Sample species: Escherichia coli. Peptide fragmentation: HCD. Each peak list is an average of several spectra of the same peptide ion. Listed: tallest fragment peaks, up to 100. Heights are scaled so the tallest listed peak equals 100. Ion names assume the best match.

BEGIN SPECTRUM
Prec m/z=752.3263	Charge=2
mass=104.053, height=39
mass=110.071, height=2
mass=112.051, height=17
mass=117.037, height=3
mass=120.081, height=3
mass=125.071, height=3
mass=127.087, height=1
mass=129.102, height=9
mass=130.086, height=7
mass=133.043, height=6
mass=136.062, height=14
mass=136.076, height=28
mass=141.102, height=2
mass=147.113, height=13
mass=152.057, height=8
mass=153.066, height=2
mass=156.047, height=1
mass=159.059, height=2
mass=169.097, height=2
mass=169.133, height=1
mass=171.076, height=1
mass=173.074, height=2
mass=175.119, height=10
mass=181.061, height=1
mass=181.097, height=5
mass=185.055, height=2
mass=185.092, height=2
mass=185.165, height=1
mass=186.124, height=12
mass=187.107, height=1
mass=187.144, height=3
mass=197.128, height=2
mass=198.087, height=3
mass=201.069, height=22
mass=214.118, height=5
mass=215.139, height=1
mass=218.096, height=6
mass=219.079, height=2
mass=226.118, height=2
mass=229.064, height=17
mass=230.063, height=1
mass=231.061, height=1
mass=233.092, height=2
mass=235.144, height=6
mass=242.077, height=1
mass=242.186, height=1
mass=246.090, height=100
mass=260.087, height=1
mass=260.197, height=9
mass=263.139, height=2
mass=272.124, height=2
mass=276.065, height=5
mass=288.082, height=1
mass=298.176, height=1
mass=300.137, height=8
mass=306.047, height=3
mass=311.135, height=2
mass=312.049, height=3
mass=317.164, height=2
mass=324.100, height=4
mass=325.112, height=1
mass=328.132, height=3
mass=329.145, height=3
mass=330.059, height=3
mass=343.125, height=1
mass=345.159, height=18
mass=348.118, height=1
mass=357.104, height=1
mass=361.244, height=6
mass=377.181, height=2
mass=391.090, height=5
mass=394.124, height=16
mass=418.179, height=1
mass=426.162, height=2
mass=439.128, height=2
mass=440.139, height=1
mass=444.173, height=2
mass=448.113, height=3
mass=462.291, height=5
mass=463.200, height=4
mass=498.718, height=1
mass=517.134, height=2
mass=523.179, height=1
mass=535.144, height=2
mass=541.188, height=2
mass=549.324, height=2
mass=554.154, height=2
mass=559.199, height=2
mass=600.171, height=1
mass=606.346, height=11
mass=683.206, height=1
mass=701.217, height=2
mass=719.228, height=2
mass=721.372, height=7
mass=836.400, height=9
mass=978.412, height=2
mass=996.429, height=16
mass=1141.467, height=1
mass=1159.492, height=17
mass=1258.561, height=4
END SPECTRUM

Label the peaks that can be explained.
147.113: y1, 260.197: y2, 361.244: y3, 462.291: y4, 549.324: y5, 606.346: y6, 721.372: y7, 836.400: y8, 996.429: y9, 498.718: y9^2+, 1159.492: y10, 1258.561: y11, 246.090: b2, 345.159: b3, 129.102: y1-H2O, 130.086: y1-NH3, 242.186: y2-H2O, 978.412: y9-H2O, 229.064: b2-NH3, 328.132: b3-NH3, 218.096: a2, 317.164: a3, 186.124: internal-NV-CO, 187.144: internal-TI-CO, 197.128: internal-TI-H2O, 214.118: internal-NV, 215.139: internal-TI, 231.061: internal-DD, 235.144: internal-VY-CO, 242.077: internal-DGS-H2O, 260.087: internal-DGS, 263.139: internal-VY, 276.065: internal-C[+57.0215]D, 288.082: internal-DDG, 324.100: internal-YC[+57.0215], 377.181: internal-NVY, 391.090: internal-C[+57.0215]DD, 439.128: internal-YC[+57.0215]D, 448.113: internal-C[+57.0215]DDG, 554.154: internal-YC[+57.0215]DD, 104.053: M immonium, 133.043: C(cam) immonium, 136.076: Y immonium, 230.063: b2-NH3 iso1, 440.139: internal-YC[+57.0215]D iso1

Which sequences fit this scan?
#1 MNVYC[+57.0215]DDGSTTIK (confidence 0.99)

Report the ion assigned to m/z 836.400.
Identity of m/z 836.400: y8 - the last 8 residues (DDGSTTIK), charge 1+.

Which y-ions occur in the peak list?
y1, y2, y3, y4, y5, y6, y7, y8, y9, y10 and y11.

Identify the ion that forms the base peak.
The peak at m/z 246.090 is assigned to b2, which represents the first 2 residues (MN), charge 1+.

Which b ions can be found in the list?
b2 and b3.